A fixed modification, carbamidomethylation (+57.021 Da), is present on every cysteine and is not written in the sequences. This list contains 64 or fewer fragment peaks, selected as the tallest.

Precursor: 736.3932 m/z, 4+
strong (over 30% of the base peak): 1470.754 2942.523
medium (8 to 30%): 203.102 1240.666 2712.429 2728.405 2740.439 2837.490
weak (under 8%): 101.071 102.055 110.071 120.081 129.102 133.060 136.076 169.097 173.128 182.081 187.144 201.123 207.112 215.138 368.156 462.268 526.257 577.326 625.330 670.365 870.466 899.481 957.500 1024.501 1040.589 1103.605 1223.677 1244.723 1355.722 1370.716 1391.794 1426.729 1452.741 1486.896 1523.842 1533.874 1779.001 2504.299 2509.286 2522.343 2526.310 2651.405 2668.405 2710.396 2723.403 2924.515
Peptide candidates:
1. TIYCQNRVEYEKRVRAQAKKFAPS [90%]
Modifications: only the fixed ones; Theoretical neutral mass: 2941.5345 Da; Bond coverage: 6 of 23; Taxon: Mus musculus; Measured neutral mass: 2941.544 Da
Annotated peaks: parent 2942.523, b22 2740.439, b23 2837.490, y2 203.102, a22 2712.429, y22 2728.405, a2 187.144, b21-H2O 2651.405, immonium F 120.081, b22-NH3 2723.403, immonium Y 136.076, b20 2522.343, y13 1486.896, y15 1779.001, b2 215.138, b22++ 1370.716, y22-H2O 2710.396, immonium Q 101.071, immonium E 102.055

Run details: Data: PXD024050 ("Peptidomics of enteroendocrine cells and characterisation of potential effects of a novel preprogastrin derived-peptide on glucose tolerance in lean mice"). Sample source (organism): Mus musculus. The peptides under study were measured in the absence of a protease digestion step. Spectra were acquired on Q Exactive.